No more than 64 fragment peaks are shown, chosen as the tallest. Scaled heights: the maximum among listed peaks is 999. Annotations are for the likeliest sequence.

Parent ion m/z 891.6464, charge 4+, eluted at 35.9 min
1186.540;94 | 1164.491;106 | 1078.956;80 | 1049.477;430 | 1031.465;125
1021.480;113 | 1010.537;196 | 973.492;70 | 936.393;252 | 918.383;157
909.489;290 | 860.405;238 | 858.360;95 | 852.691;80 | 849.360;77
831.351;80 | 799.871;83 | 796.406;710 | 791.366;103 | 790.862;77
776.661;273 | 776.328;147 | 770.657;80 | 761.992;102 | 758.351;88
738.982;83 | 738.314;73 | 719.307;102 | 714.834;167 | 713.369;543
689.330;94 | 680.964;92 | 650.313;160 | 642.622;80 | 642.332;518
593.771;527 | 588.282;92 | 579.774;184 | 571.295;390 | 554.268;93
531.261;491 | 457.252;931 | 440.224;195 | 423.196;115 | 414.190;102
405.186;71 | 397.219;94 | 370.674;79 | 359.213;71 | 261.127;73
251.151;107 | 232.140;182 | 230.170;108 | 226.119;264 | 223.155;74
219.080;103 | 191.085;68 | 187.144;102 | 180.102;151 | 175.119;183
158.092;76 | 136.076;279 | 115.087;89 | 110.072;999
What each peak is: {"175.119": "y1", "232.140": "y2", "457.252": "y4", "571.295": "y5", "642.332": "y6", "713.369": "y7", "860.405": "y8", "973.492": "y9", "359.213": "b1", "531.261": "b3", "588.282": "b4", "689.330": "b5", "849.360": "b6", "936.393": "b7", "1049.477": "b8", "1186.540": "b9", "593.771": "b9²⁺", "650.313": "b10²⁺", "714.834": "b11²⁺", "758.351": "b12²⁺", "642.622": "b16³⁺", "680.964": "b17³⁺", "719.307": "b18³⁺", "738.314": "b19³⁺", "776.328": "b20³⁺", "158.092": "y1-NH3", "440.224": "y4-NH3", "554.268": "y5-NH3", "796.406": "y8-CH4SO", "909.489": "y9-CH4SO", "1010.537": "y10-CH4SO", "831.351": "b6-H2O", "918.383": "b7-H2O", "1031.465": "b8-H2O", "799.871": "b13-H2O²⁺", "1021.480": "a8", "191.085": "int M(+15.99)A-CO", "219.080": "int M(+15.99)A", "223.155": "int LH-CO", "226.119": "int PQ", "251.151": "int LH", "261.127": "int IM(+15.99)", "110.072": "imm H", "136.076": "imm Y", "230.170": "cleaved tag", "776.661": "b20³⁺ 13C"}
Ranking:
1. (+229.16)-EGDGTC(+57.02)SLHIESTHGDDDGNYTIM(+15.99)AANPQGR (secure, 99%)
Modifications: a TMT 6/10/11-plex tag on the N-terminus, carbamidomethylation on C6 and oxidation on M24; Elemental formula: C141[13C]4H224N43[15N]O57S2; Monoisotopic mass: 3562.5528 Da; Error: +1.0 ppm; Matched intensity: 85%; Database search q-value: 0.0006; Organism: Mus musculus; Neutral mass: 3562.556 Da; Stretches of unproven order: G2-D3, T13-D16, Y21-T22, P28-Q29

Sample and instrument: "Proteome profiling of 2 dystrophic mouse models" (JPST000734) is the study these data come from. The analysed material came from Mus musculus. The sample: strain: C57BL/6 background; material: tibialis anterior muscle; health: mixed: healthy and Duchenne muscular dystrophy models; time: 16 weeks of age; multiplexed genotypes: wild type, mdx, mdx52 (3 mice each); fraction: IEF fraction 22. The protease here was trypsin. Setup: Q Exactive, HCD.